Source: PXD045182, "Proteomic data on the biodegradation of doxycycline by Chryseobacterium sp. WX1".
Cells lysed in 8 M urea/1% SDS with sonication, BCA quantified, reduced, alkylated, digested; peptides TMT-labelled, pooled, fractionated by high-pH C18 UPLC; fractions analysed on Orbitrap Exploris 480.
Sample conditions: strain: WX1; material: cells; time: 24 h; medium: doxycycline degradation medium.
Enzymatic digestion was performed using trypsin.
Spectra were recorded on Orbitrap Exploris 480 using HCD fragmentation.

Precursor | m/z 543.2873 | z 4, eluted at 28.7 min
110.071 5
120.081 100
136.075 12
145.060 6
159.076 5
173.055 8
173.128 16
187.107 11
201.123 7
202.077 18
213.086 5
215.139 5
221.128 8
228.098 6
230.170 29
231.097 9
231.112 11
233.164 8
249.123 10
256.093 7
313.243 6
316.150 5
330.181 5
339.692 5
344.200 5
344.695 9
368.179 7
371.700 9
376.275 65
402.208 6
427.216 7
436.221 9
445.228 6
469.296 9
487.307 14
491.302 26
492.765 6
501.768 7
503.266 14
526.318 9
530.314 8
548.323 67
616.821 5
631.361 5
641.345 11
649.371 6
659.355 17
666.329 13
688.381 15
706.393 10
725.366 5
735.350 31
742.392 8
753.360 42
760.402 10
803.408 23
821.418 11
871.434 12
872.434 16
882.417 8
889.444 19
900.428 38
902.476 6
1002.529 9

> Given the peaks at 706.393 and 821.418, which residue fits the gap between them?
The two peaks differ by 115.025; this matches aspartate (D), residue mass 115.027.

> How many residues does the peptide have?
Its length is 16 residues.

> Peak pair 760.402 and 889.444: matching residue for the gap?
The distance between the peaks is 129.042, which fits the residue mass of glutamate (E), 129.043.

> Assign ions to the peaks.
376.275 (y1); 491.302 (y2); 548.323 (y3); 649.371 (y4); 706.393 (y5); 821.418 (y6); 641.345 (y10 2+); 487.307 (b2); 659.355 (b4); 330.181 (b4 2+); 760.402 (b5); 889.444 (b6); 445.228 (b6 2+); 1002.529 (b7); 501.768 (b7 2+); 530.314 (y3-H2O); 631.361 (y4-H2O); 688.381 (y5-H2O); 344.695 (y5-H2O 2+); 803.408 (y6-H2O); 402.208 (y6-H2O 2+); 902.476 (y7-H2O); 469.296 (b2-H2O); 526.318 (b3-H2O); 742.392 (b5-H2O); 371.700 (b5-H2O 2+); 871.434 (b6-H2O); 436.221 (b6-H2O 2+); 492.765 (b7-H2O 2+); 616.821 (b9-H2O 2+); 145.060 (int(GD-CO)); 159.076 (int(GT)); 173.055 (int(GD)); 173.128 (int(TV-CO)); 201.123 (int(TV)); 213.086 (int(TE-H2O)); 221.128 (int(FT-CO)); 231.097 (int(TE)); 231.112 (int(FT-H2O)); 249.123 (int(FT)); 316.150 (int(TVD)); 120.081 (imm F); 230.170 (whole tag)

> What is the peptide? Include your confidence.
1. EK[TMT6plex]GDTELFTVDGTGDK[TMT6plex] - 99%